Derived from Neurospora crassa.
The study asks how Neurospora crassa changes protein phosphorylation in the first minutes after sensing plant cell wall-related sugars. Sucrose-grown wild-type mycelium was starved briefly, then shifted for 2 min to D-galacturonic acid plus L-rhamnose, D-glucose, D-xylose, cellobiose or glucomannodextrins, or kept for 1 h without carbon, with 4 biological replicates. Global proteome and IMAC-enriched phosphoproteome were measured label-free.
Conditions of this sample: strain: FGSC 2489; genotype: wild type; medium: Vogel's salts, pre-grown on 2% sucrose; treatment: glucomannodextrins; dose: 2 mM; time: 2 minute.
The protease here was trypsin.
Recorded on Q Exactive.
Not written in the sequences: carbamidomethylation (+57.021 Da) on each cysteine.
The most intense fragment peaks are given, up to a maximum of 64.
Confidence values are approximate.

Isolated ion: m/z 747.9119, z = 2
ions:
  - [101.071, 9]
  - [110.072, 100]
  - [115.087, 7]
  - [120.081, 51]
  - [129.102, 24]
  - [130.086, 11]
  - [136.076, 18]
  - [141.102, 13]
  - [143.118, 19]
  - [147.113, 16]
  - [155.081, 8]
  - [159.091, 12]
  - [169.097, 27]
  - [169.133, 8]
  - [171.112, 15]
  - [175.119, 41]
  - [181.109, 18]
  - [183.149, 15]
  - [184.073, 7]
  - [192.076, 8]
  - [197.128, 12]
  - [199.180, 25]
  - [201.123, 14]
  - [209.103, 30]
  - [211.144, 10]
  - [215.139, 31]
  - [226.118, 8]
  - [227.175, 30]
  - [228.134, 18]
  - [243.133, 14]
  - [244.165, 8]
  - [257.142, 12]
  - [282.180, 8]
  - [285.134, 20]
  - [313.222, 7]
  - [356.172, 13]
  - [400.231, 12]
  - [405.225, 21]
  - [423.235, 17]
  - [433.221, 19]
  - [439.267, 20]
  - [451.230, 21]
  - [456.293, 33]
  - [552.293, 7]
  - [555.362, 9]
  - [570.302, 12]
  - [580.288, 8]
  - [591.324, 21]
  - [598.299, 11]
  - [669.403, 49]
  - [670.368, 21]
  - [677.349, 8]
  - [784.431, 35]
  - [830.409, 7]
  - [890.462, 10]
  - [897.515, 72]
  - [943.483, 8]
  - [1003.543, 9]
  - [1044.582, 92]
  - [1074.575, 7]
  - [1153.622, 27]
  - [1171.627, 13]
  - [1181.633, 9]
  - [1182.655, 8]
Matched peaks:
110.072: immonium H
120.081: immonium F
141.102: int PA-CO
169.097: int PA
169.133: int VP-CO
175.119: y1
181.109: int AH-CO
197.128: int VP
209.103: int AH
215.139: a2
243.133: b2
257.142: int HF-CO
282.180: int PAL
285.134: int HF
356.172: int AHF
423.235: a4
433.221: b4-H2O
439.267: y4-NH3
451.230: b4
456.293: y4
555.362: y5
570.302: a5
580.288: b5-H2O
591.324: y10^2
598.299: b5
669.403: y6
784.431: y7
897.515: y8
1044.582: y9
1181.633: y10
Candidate peptides:
1. EIAHFLDNVPALR, 90%
Molecular formula: C68H107N19O19; Order not fixed by the main ion series: E1-I2, P10-L12